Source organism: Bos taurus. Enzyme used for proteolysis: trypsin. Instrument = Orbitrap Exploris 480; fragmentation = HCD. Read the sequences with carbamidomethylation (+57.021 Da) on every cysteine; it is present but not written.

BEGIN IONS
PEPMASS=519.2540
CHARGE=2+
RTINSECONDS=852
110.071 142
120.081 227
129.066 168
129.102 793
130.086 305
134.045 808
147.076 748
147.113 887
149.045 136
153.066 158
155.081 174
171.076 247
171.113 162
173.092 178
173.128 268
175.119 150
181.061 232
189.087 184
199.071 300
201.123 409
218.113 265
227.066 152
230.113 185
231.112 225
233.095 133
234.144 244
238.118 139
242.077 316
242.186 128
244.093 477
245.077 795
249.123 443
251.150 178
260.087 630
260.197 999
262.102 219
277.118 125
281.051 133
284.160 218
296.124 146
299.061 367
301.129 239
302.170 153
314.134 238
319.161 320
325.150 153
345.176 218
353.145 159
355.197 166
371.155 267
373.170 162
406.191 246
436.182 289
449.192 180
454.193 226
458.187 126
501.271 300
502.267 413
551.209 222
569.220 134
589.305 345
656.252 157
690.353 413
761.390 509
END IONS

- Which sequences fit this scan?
  EFATGNDRK (very high, 98%)

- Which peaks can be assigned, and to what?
  y1 147.113; y5 589.305; y6 690.353; y7 761.390; b2 277.118; y1-H2O 129.102; y1-NH3 130.086; a2 249.123; imm(F) 120.081

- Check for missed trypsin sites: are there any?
  1 found, after R8.